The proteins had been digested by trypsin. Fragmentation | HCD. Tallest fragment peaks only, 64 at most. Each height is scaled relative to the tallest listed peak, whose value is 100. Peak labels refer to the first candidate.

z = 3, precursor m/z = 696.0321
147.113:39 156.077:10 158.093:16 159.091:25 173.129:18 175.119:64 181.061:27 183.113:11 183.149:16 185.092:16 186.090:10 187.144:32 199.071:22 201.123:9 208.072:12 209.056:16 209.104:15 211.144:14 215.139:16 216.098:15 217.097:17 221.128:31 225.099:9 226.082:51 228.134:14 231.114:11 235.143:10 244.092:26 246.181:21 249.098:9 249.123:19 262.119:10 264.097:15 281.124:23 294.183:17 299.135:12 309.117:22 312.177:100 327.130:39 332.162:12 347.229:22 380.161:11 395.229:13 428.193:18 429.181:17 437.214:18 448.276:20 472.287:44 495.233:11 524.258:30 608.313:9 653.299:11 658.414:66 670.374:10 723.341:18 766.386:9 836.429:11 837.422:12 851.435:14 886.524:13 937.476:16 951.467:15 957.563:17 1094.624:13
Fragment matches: 147.113 = y1; 246.181 = y2; 347.229 = y3; 448.276 = y4; 658.414 = y6; 886.524 = y8; 957.563 = y9; 1094.624 = y10; 244.092 = b2; 226.082 = b2-H2O; 327.130 = b3-H2O; 216.098 = a2; 437.214 = int. HALD
Match: ENTFTLGTQHALDPLTTVK
Probability: 99%
Formula: C92H148N24O31 | Calculated monoisotopic mass: 2085.0742 Da | Share of listed intensity explained: 27% | Cleavages seen: 9 of 18 | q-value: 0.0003 | Precursor neutral mass: 2085.074 Da | Stretches of unproven order: E1-N2, T3-Q9, L12-D13, P14-L15